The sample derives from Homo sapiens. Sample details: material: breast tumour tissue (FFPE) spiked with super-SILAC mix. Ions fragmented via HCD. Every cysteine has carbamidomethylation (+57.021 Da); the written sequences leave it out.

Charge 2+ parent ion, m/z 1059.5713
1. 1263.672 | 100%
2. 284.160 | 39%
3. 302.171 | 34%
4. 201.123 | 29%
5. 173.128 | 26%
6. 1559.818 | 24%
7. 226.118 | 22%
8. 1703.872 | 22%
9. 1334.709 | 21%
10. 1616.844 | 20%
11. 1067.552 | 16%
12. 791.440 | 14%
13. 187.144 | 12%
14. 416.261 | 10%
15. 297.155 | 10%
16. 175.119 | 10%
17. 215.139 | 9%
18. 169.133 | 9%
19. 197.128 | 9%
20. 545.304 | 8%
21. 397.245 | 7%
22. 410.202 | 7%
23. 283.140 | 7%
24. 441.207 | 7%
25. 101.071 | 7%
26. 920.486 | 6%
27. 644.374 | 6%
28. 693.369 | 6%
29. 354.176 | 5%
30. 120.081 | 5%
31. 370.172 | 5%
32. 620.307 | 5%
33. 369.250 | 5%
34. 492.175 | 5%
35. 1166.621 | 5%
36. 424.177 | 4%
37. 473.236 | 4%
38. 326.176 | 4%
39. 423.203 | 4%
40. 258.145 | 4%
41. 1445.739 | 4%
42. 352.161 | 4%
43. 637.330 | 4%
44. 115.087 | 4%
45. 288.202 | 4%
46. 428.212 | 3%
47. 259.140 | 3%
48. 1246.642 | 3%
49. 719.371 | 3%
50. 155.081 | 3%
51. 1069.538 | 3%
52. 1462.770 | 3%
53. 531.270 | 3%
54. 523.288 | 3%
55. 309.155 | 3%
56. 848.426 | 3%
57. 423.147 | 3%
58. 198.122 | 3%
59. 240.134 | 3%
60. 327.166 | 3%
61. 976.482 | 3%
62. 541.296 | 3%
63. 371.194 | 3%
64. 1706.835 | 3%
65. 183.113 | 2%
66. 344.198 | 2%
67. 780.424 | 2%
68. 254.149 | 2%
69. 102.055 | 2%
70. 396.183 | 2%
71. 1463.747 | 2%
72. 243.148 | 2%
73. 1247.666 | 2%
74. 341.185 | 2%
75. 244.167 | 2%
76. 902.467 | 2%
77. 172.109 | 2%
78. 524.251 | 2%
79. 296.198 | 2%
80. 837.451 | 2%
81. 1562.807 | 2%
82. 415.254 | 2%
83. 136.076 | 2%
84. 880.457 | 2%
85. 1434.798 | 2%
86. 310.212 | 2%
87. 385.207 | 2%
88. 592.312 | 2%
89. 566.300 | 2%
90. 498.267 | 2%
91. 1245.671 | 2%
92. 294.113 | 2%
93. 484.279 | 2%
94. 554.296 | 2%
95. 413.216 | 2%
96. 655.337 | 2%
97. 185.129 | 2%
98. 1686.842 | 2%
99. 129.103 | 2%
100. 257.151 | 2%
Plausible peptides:
1. TVTISGPQAPVFEFVEQLR: 99%
Mods: none
Chemical formula: C97H152N24O29
Precursor mass error: +5.8 ppm
Share of listed intensity explained: 80%
Bonds covered: 17 of 18
Species: Homo sapiens
Neutral mass: 2117.128 Da
Order not shown by the fragments: T1-V2
Matched peaks:
m/z 101.071: imm(Q)
m/z 102.055: imm(E)
m/z 120.081: imm(F)
m/z 155.081: int GP
m/z 169.133: int PV-CO
m/z 173.128: a2
m/z 175.119: y1
m/z 183.113: b2-H2O
m/z 187.144: int TI-CO
m/z 197.128: int PV
m/z 198.122: int PQ-CO
m/z 201.123: b2
m/z 215.139: int TI
m/z 226.118: int PQ
m/z 240.134: int ISG-H2O
m/z 258.145: int ISG
m/z 283.140: int GPQ
m/z 284.160: b3-H2O
m/z 288.202: y2
m/z 297.155: int PQA
m/z 302.171: b3
m/z 344.198: int PVF
m/z 354.176: int GPQA
m/z 370.172: int SGPQ
m/z 371.194: int EQL
m/z 397.245: b4-H2O
m/z 415.254: b4
m/z 416.261: y3
m/z 473.236: int PVFE
m/z 484.279: b5-H2O
m/z 541.296: b6-H2O
m/z 545.304: y4
m/z 620.307: int PVFEF
m/z 644.374: y5
m/z 719.371: int PVFEFV
m/z 791.440: y6
m/z 837.451: b9-H2O
m/z 902.467: y7-H2O
m/z 920.486: y7
m/z 1067.552: y8
m/z 1166.621: y9
m/z 1245.671: y10-H2O
m/z 1246.642: y10-NH3
m/z 1263.672: y10
m/z 1334.709: y11
m/z 1445.739: y12-NH3
m/z 1462.770: y12
m/z 1559.818: y13
m/z 1616.844: y14
m/z 1686.842: y15-NH3
m/z 1703.872: y15